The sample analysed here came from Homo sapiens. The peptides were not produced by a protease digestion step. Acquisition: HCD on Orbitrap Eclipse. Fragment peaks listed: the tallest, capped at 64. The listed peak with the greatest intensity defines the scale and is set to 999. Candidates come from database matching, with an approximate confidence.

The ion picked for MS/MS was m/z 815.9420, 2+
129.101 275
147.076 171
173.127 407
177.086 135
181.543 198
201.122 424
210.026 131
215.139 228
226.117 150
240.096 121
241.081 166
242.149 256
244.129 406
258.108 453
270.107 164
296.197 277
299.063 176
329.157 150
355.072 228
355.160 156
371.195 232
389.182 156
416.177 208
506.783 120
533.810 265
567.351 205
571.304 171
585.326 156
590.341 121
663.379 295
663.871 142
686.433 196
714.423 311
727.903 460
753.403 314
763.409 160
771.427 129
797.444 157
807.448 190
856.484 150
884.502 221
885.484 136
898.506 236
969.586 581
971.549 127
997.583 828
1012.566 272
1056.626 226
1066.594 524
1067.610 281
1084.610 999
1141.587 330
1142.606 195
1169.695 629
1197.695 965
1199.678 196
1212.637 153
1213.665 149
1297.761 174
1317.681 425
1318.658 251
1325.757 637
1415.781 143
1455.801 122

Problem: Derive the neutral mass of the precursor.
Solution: 1629.869 Da, from (m/z − 1.00728) × 2.

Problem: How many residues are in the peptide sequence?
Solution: The peptide is 15 residues long.

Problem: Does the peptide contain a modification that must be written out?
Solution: Negative.

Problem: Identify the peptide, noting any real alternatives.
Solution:
1) LSLPRFPSVSLQEAS: 0.99

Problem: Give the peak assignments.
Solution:
173.127,a2
177.086,y2
201.122,b2
240.096,int. QE-H2O
242.149,int. LQ
258.108,int. QE
296.197,b3-H2O
416.177,y4-H2O
533.810,b10-H2O++
567.351,b5
590.341,b11-H2O++
663.379,b12++
686.433,a6
714.423,b6
727.903,b13++
763.409,b14++
898.506,b8
969.586,a9
997.583,b9
1066.594,b10-H2O
1084.610,b10
1169.695,a11
1197.695,b11
1297.761,a12
1317.681,y12
1325.757,b12

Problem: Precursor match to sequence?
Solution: Theoretical m/z 815.9436; mass error -1.9 ppm.

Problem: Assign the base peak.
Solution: The signal at m/z 1084.610 corresponds to b10, namely the first 10 residues (LSLPRFPSVS), charge 1+.

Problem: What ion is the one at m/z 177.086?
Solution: The signal at m/z 177.086 corresponds to y2, namely the last 2 residues (AS), charge 1+.